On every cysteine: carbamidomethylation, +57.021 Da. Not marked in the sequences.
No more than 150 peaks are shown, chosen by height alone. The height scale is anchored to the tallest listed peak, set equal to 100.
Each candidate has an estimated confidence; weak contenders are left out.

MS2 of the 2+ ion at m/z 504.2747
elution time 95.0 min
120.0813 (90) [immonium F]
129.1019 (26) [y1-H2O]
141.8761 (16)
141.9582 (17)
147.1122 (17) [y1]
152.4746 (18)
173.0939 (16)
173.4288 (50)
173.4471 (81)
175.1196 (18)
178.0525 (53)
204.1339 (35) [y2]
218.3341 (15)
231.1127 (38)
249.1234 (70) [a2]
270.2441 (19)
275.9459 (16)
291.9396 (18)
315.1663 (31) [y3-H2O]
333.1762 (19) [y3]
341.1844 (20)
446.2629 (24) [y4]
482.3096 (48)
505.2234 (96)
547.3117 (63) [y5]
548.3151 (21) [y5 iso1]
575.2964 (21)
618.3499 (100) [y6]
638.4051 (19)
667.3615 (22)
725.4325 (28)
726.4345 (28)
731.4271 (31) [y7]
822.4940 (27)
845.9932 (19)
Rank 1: EFLATLEGK, 99%
Chemical formula: C46H74N10O15; Calculated mass: 1006.5335 Da; Intensity explained: 43%; Bond coverage: 7 of 8; Protein match: Outer dynein arm-docking complex subunit 3 (ODAD3, Q8BSN3); Protein positions: 526-534; Precursor neutral mass: 1006.535 Da; Order not shown by the fragments: E1-F2

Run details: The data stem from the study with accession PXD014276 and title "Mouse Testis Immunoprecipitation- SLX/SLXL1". The analysed material came from Mus musculus. Sample conditions: material: testis lysate; treatment: SLX/SLXL1 antibody immunoprecipitation. The enzyme used for digestion was trypsin. Tandem mass spectra were obtained by HCD.